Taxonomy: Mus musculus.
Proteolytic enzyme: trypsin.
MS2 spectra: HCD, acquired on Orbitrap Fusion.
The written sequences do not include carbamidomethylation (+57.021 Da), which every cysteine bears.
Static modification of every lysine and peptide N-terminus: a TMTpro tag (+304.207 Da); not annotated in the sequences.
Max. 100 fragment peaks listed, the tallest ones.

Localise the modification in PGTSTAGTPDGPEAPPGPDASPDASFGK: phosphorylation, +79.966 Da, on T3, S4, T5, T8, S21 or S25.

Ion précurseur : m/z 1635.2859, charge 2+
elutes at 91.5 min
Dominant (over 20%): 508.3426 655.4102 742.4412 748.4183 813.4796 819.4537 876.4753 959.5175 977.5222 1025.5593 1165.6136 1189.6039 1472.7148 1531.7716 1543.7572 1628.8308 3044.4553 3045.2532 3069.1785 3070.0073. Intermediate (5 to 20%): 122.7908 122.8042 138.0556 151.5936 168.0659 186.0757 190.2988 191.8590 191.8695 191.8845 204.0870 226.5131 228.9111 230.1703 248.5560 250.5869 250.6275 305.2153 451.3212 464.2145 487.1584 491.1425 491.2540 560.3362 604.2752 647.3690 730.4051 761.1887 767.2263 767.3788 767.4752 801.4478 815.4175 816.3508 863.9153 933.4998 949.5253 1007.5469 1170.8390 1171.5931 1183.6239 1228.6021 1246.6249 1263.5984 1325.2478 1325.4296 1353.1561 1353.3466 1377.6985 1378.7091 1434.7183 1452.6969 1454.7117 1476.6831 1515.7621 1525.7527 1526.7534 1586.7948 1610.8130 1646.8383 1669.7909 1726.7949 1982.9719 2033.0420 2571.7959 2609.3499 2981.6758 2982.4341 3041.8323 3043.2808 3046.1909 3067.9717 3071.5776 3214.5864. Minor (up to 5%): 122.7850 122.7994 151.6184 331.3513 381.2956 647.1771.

The peptide is PGTSTAGTPDGPEAPPGPDAS(ph)PDASFGK; the site is S21. y4 at 742.4412, y5 at 813.4796 and y7 at 1025.5593 will fit S21 but will not fit S25. Agreement with b8 at 977.5222, b10 at 1189.6039 and b14 at 1543.7572 is found for S21 but not for T8. For b8 at 977.5222, b10 at 1189.6039 and b14 at 1543.7572, S21 gives a match and placement on T5 gives none.

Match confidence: almost certain
What each peak is: cleaved tag (305.2153) | y1 (451.3212) | int. PPGPD (464.2145) | y2 (508.3426) | b3 (560.3362) | b4 (647.3690) | y3 (655.4102) | b5-H2O (730.4051) | y4 (742.4412) | b5 (748.4183) | b6-H2O (801.4478) | y5 (813.4796) | b6 (819.4537) | b7 (876.4753) | a8 (949.5253) | b8-H2O (959.5175) | b8 (977.5222) | y7-H2O (1007.5469) | y7 (1025.5593) | y9-H3PO4 (1165.6136) | b10-H2O (1171.5931) | b10 (1189.6039) | b11 (1246.6249) | y9 (1263.5984) | y11-H3PO4 (1377.6985) | y11-H3PO4+i (1378.7091) | y12-H3PO4 (1434.7183) | b13-H2O (1454.7117) | b13 (1472.7148) | a14 (1515.7621) | b14-H2O (1525.7527) | b14-H2O+i (1526.7534) | y13-H3PO4 (1531.7716) | b14 (1543.7572) | y14-H3PO4 (1628.8308) | y14 (1726.7949) | y18-H3PO4 (1982.9719)